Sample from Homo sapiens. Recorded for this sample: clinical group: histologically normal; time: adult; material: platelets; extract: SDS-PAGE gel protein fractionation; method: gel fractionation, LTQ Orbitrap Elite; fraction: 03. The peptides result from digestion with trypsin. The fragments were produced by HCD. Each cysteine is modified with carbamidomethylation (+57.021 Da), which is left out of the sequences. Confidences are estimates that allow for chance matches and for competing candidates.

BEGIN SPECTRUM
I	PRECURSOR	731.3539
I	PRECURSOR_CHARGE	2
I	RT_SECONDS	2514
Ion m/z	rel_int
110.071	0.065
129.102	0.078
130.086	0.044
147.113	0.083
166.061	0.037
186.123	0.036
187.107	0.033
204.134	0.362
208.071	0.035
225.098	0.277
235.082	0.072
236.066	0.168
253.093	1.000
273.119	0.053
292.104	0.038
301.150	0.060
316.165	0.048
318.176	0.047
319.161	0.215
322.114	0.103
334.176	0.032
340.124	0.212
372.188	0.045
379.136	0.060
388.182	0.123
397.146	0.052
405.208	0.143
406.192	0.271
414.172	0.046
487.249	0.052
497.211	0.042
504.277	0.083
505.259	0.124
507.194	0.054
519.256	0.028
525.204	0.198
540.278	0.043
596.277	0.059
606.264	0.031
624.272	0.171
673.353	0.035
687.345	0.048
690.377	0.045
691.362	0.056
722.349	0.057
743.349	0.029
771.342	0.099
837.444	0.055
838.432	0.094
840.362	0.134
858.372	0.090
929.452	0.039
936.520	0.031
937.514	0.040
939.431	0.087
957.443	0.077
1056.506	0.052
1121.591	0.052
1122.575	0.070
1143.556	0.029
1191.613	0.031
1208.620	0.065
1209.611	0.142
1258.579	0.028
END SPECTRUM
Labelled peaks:
ion	m/z
y1 +K	147.113
y2 +G	204.134
y3 +N[+0.9840]	319.161
y4 +S	406.192
y5 +V	505.259
y7 +SV	691.362
y8 +F	838.432
y11 +GQV	1122.575
y12 +S	1209.611
b2 +DH	253.093
b3 +S	340.124
b4 +G	397.146
b5 +Q	525.204
b6 +V	624.272
b7 +F	771.342
b8 +S	858.372
b9 +V	957.443
b10 +V	1056.506
b12 +SN[+0.9840]	1258.579
y1-H2O	129.102
y1-NH3	130.086
y2-H2O	186.123
y2-NH3	187.107
y3-H2O	301.150
y4-H2O	388.182
y5-H2O	487.249
y7-H2O	673.353
b2-H2O	235.082
b3-H2O	322.114
b4-H2O	379.136
b5-H2O	507.194
b6-H2O	606.264
b8-H2O	840.362
b9-H2O	939.431
a2	225.098
a5	497.211
a6	596.277
a7	743.349
a9	929.452
precursor-H2O^2	722.349
int SGQ	273.119
int VFS-H2O	316.165
int VFS	334.176
int SGQV	372.188
H immonium	110.071
Putative IDs:
  DHSGQVFSVVSN[+0.9840]GK (prob. 0.99)
Precursor error: +2.5 ppm
Intensity explained: 83%
Backbone bonds with an ion: 12 of 13
Taxon: Homo sapiens
Neutral mass: 1460.693 Da